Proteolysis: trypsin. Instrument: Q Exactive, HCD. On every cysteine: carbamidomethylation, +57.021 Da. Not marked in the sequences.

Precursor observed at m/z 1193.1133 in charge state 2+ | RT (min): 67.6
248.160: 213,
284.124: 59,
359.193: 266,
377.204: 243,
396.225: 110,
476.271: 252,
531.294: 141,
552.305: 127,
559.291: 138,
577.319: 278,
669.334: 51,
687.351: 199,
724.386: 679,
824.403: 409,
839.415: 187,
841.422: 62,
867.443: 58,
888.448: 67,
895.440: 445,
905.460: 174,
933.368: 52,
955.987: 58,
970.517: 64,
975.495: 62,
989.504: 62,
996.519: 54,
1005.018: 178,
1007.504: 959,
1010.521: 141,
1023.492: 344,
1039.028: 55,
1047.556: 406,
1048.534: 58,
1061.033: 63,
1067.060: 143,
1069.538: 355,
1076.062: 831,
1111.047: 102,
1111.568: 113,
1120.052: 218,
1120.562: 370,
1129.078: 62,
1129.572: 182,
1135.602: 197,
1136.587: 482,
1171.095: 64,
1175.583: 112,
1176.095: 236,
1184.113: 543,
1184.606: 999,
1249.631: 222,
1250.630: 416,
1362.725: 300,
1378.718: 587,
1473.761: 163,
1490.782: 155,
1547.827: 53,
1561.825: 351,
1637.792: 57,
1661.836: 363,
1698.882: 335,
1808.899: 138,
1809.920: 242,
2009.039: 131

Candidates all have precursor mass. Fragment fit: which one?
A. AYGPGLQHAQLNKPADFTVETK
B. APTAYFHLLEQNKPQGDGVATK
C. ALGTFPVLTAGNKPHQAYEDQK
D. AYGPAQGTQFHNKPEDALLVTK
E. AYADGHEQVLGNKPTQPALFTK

Answer: A

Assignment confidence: confident
Annotated peaks: 1184.606 precursor-NH3++, 1007.504 y9, 1076.062 y20++, 724.386 y6, 1378.718 b13, 1184.113 precursor-H2O++, 1136.587 b11, 895.440 b9, 1250.630 b12, 824.403 b8, 1047.556 y19++, 1120.562 b21++ isotope, 1661.836 b16, 1069.538 b20++, 1561.825 y14, 1023.492 b10, 1698.882 y15, 1362.725 y12, 577.319 y5, 359.193 y3-H2O, 476.271 y4, 377.204 y3, 1809.920 y16-NH3, 1249.631 y11, 1120.052 b21++, 248.160 y2, 687.351 b7, 1135.602 y10, 839.415 y7, 1005.018 b19++, 905.460 y16-NH3++, 1473.761 y13-NH3, 1490.782 y13, 1067.060 y20-H2O++, 531.294 a6, 559.291 b6, 1808.899 b17, 2009.039 b19, 396.225 int(PGLQ), 1111.047 b21-H2O++, 970.517 y17++, 1061.033 b20-NH3++, 841.422 y15-NH3++, 989.504 y9-H2O, 284.124 int(PAD), 867.443 a9, 1039.028 y19-NH3++, 669.334 b7-H2O